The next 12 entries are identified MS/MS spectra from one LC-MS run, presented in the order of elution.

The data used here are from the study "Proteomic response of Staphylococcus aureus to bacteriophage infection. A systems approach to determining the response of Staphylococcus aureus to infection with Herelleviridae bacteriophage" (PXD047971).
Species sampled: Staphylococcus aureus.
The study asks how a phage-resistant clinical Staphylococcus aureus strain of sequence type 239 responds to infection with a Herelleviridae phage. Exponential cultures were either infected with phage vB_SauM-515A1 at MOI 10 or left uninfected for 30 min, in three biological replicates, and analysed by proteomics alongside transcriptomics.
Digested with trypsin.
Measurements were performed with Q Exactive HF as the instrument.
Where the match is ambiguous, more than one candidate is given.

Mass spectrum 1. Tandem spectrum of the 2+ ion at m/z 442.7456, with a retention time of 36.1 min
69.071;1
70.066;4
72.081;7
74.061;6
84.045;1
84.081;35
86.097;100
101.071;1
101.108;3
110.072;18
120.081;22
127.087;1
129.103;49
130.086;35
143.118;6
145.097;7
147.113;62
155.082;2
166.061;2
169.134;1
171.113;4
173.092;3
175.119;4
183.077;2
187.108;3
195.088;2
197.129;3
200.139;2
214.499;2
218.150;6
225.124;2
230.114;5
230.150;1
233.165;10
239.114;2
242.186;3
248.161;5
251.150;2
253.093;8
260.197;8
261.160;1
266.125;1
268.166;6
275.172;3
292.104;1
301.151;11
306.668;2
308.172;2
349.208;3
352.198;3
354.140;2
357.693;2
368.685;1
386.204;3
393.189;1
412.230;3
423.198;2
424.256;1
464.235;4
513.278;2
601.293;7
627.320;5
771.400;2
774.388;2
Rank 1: LGIHDTTK
Assignment confidence: 0.99
Interpreted peaks:
  147.113 y1
  248.161 y2
  349.208 y3
  464.235 y4
  601.293 y5
  301.151 y5^2
  357.693 y6^2
  771.400 y7
  386.204 y7^2
  171.113 b2
  129.103 y1-H2O
  130.086 y1-NH3
  230.150 y2-H2O
  143.118 a2
  251.150 int. IH
  253.093 int. HD
  308.172 int. GIH
  354.140 int. HDT
  423.198 int. GIHD
  74.061 Imm-T
  84.081 Imm-K-NH3
  86.097 Imm-L/I
  101.108 Imm-K
  110.072 Imm-H

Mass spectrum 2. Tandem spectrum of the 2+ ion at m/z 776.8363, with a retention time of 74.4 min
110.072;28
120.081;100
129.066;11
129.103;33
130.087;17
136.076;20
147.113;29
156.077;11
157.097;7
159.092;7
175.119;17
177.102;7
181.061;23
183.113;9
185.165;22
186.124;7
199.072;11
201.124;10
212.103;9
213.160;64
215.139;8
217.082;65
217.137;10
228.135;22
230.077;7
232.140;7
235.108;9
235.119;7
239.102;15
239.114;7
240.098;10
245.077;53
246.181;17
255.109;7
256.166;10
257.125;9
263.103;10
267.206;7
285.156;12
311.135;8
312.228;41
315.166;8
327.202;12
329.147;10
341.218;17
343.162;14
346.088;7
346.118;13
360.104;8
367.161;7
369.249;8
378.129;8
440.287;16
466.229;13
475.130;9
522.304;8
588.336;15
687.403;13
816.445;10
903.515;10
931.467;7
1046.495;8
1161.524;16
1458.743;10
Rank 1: DEFDDDEVNDIVK
Assignment confidence: 0.99
Interpreted peaks:
  147.113 y1
  246.181 y2
  588.336 y5
  687.403 y6
  816.445 y7
  931.467 y8
  1046.495 y9
  1161.524 y10
  245.077 b2
  129.103 y1-H2O
  130.087 y1-NH3
  217.082 a2
  329.147 int. VND
  343.162 int. EVN
  346.088 int. DDD
  360.104 int. DDE
  378.129 int. FDD
  475.130 int. DDDE
  120.081 Imm-F

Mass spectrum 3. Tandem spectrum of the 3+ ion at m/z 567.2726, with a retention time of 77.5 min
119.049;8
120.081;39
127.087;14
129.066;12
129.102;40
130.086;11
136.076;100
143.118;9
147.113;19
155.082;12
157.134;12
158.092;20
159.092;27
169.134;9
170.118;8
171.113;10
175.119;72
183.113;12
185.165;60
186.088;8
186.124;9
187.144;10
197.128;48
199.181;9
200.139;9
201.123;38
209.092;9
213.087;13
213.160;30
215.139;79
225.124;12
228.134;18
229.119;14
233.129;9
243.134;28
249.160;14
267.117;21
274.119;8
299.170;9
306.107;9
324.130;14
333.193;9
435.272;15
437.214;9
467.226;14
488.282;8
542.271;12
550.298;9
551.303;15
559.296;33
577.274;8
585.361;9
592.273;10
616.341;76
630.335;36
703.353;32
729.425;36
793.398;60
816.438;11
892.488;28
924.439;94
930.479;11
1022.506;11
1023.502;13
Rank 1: EIEPDWNIHVYER
Assignment confidence: 0.99
Interpreted peaks:
  175.119 y1
  467.226 y3
  703.353 y5
  816.438 y6
  930.479 y7
  243.134 b2
  158.092 y1-NH3
  225.124 b2-H2O
  215.139 a2
  136.076 Imm-Y
  159.092 Imm-W

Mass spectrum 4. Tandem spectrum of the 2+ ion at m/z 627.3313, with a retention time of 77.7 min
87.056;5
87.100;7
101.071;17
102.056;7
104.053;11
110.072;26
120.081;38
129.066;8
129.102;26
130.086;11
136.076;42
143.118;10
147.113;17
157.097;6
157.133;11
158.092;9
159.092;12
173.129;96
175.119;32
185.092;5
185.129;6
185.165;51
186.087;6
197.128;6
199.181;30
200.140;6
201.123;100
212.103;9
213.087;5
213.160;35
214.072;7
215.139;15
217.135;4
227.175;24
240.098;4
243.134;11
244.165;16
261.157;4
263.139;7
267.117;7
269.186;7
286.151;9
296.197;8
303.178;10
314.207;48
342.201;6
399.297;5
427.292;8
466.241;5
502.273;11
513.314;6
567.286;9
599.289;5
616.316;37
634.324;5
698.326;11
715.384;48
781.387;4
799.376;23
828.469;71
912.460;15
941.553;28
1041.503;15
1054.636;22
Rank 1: VLELTMTYGAR
Assignment confidence: 0.99
Interpreted peaks:
  175.119 y1
  303.178 y3
  466.241 y4
  567.286 y5
  698.326 y6
  799.376 y7
  912.460 y8
  1041.503 y9
  213.160 b2
  342.201 b3
  158.092 y1-NH3
  286.151 y3-NH3
  185.165 a2
  314.207 a3
  102.056 Imm-E
  104.053 Imm-M
  136.076 Imm-Y
Apparently also in the isolation window: TVLILVNAQQR (2+), giving b2 201.123, b4 427.292, y4 502.273, y5 616.316, y6 715.384, y7 828.469, y8 941.553, y9 1054.636

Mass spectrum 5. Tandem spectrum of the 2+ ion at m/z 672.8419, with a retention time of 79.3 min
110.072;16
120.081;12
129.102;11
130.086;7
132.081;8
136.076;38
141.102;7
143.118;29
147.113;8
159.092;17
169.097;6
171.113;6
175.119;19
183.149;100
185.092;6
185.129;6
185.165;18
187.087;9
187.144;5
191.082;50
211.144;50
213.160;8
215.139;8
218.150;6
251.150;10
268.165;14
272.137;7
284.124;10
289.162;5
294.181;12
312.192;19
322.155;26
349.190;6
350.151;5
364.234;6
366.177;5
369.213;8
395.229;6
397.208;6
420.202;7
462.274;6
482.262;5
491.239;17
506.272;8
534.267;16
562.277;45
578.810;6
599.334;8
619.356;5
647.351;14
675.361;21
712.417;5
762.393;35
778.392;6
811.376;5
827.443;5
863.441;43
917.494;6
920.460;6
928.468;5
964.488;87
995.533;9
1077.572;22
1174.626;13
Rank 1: YWPADIHLMAK
Assignment confidence: 0.99
Interpreted peaks:
  147.113 y1
  218.150 y2
  349.190 y3
  462.274 y4
  599.334 y5
  712.417 y6
  827.443 y7
  995.533 y9
  350.151 b2
  129.102 y1-H2O
  130.086 y1-NH3
  322.155 a2
  110.072 Imm-H
  136.076 Imm-Y
  159.092 Imm-W

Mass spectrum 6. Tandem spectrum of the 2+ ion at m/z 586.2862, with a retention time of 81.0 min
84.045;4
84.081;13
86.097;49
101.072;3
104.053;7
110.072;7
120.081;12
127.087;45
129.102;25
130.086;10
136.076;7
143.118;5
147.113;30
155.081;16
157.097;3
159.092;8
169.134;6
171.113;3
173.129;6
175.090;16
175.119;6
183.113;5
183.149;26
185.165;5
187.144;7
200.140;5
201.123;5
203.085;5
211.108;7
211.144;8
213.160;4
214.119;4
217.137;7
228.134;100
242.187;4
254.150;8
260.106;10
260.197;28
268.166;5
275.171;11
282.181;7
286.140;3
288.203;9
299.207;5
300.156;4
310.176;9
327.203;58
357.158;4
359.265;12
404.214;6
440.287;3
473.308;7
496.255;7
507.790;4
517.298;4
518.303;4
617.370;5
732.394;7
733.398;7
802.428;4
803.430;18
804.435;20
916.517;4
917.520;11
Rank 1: AMGMVSVWYK
Assignment confidence: 0.90
Interpreted peaks:
  147.113 y1
  310.176 y2
  496.255 y3
  203.085 b2
  260.106 b3
  129.102 y1-H2O
  130.086 y1-NH3
  175.090 a2
  84.081 Imm-K-NH3
  104.053 Imm-M
  136.076 Imm-Y
  159.092 Imm-W
Apparently also in the isolation window: VGPLADVLEGAK (2+), giving b2 157.097, b3 254.150, y3 275.171, y4 404.214, y5 517.298, y8 802.428

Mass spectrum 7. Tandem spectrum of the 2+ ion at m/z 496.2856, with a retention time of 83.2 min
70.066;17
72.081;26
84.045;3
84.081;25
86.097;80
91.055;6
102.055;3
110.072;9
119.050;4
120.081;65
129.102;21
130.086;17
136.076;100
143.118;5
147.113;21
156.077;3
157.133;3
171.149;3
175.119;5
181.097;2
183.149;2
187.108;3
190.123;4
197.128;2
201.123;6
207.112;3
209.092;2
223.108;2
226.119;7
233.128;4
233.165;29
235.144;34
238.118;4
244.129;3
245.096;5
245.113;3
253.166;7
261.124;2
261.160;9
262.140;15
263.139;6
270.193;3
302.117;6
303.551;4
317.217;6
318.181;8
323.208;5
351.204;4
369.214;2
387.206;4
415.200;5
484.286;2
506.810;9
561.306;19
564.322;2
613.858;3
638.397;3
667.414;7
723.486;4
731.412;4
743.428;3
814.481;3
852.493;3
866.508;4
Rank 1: LFGIPM[Oxidation]GIK
Assignment confidence: 0.98
Interpreted peaks:
  147.113 y1
  317.217 y3
  561.306 y5
  731.412 y7
  261.160 b2
  318.181 b3
  129.102 y1-H2O
  130.086 y1-NH3
  667.414 y7-CH4SO
  814.481 y8-CH4SO
  233.165 a2
  245.096 int. PM[Oxidation]
  302.117 int. PM[Oxidation]G
  415.200 int. GIPM[Oxidation]
  70.066 Imm-P
  84.081 Imm-K-NH3
  86.097 Imm-L/I
  120.081 Imm-F

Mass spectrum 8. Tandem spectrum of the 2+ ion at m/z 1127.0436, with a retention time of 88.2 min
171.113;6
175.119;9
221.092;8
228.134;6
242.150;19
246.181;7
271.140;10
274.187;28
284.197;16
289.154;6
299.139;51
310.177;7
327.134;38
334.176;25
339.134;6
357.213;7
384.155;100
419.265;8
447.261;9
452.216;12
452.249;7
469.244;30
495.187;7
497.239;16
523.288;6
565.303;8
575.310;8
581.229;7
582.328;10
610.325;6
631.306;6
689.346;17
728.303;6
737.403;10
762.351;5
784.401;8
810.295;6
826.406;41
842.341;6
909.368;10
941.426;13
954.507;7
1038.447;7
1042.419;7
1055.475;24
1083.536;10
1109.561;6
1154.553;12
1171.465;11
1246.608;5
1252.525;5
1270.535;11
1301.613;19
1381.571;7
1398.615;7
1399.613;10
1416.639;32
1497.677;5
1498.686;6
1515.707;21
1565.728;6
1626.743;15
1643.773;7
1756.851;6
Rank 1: YYGLLQVDFVNDHNAEEVK
Assignment confidence: 0.99
Interpreted peaks:
  246.181 y2
  575.310 y5
  689.346 y6
  826.406 y7
  941.426 y8
  1055.475 y9
  1154.553 y10
  1301.613 y11
  1416.639 y12
  1515.707 y13
  1643.773 y14
  1756.851 y15
  327.134 b2
  384.155 b3
  497.239 b4
  610.325 b5
  357.213 y3-H2O
  1038.447 y9-NH3
  1399.613 y12-NH3
  1498.686 y13-NH3
  1626.743 y14-NH3
  299.139 a2
  469.244 a4
  582.328 a5
  171.113 int. GL
  221.092 int. YG
  228.134 int. QV
  242.150 int. LQ
  284.197 int. GLL
  334.176 int. YGL
  447.261 int. YGLL

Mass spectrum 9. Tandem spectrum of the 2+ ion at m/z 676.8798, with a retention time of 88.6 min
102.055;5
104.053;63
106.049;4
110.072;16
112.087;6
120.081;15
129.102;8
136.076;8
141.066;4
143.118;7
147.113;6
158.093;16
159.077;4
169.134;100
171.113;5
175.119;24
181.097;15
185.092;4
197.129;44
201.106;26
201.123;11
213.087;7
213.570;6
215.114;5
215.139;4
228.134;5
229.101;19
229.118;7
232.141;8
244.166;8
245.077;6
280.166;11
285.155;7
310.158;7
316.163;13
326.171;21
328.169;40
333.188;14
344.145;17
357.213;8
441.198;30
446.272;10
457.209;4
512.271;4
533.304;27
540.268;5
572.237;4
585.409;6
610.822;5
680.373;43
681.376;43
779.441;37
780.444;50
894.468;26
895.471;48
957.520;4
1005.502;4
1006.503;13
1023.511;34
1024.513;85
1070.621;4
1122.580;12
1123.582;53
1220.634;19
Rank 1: NAPDEQLLLAIR
Assignment confidence: 0.90
Interpreted peaks:
  175.119 y1
  585.409 y5
  1070.621 y9
  158.093 a2
  102.055 Imm-E
  112.087 Imm-R-NH3

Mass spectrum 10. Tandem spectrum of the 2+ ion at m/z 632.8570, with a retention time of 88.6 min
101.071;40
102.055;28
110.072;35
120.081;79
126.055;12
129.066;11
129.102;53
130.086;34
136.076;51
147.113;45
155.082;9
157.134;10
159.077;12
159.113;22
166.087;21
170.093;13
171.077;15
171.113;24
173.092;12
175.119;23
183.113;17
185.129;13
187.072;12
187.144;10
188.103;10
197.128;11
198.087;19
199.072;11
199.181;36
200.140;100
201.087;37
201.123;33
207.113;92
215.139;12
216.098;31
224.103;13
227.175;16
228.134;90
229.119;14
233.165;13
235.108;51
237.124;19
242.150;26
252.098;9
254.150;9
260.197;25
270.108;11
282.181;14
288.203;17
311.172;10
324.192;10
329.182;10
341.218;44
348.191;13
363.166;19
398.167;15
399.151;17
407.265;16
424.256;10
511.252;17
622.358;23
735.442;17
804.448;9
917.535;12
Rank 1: QSAEIISQFLK with an M+1 precursor
Assignment confidence: 0.85
Alternative assignments: SFLLQDSTILK, probability 0.10
The evidence is split between these peptides.
Interpreted peaks (best match):
  147.113 y1
  260.197 y2
  407.265 y3
  622.358 y5
  735.442 y6
  216.098 b2
  129.102 y1-H2O
  130.086 y1-NH3
  198.087 b2-H2O
  199.072 b2-NH3
  270.108 b3-NH3
  398.167 b4-H2O
  399.151 b4-NH3
  511.252 b5-H2O
  101.071 a1
  188.103 a2
  311.172 int. ISQ-H2O
  329.182 int. ISQ
  363.166 int. SQF
  102.055 Imm-E
  120.081 Imm-F

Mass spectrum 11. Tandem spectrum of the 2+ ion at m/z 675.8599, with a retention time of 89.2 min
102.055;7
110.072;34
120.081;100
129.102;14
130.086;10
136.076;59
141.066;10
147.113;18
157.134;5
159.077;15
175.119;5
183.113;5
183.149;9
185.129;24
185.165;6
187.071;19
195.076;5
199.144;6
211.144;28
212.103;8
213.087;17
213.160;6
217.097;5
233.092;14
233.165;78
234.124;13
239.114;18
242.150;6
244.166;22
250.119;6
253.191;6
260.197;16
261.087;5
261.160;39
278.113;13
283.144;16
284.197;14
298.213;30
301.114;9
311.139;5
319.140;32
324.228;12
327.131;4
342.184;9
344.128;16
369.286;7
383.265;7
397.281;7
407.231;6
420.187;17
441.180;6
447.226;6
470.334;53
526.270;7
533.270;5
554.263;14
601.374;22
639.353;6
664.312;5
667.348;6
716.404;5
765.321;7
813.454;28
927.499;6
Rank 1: IFYNPDMPLIK
Assignment confidence: 0.99
Interpreted peaks:
  147.113 y1
  260.197 y2
  470.334 y4
  601.374 y5
  716.404 y6
  813.454 y7
  407.231 y7^2
  927.499 y8
  261.160 b2
  129.102 y1-H2O
  130.086 y1-NH3
  233.165 a2
  667.348 p-NH3^2
  183.149 int. PL-CO
  211.144 int. PL
  212.103 int. NP
  213.087 int. PD
  250.119 int. YN-CO
  278.113 int. YN
  283.144 int. FY-CO
  311.139 int. FY
  324.228 int. PLI
  327.131 int. NPD
  342.184 int. MPL
  344.128 int. PDM
  441.180 int. PDMP
  554.263 int. PDMPL
  120.081 Imm-F
  136.076 Imm-Y

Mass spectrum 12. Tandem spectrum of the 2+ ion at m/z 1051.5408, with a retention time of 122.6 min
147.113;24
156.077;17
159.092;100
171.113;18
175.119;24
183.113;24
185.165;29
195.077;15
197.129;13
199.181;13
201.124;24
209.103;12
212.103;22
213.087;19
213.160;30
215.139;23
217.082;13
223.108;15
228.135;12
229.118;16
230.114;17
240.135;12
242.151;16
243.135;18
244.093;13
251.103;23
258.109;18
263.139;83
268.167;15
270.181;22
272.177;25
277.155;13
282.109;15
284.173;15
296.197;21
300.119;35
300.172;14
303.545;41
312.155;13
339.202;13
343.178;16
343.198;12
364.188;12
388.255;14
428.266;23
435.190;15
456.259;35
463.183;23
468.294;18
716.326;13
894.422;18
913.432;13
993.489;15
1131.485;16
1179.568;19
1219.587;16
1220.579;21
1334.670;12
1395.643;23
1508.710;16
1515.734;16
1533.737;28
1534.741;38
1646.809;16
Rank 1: IGVWIGSGIGGMETFEIAHK
Assignment confidence: 0.90
Interpreted peaks:
  147.113 y1
  284.173 y2
  468.294 y4
  1219.587 y11
  1533.737 y15
  1646.809 y16
  171.113 b2
  270.181 b3
  456.259 b4
  1515.734 y15-H2O
  428.266 a4
  228.135 int. GIG
  343.178 int. GVW
  159.092 Imm-W
  1534.741 y15 isotope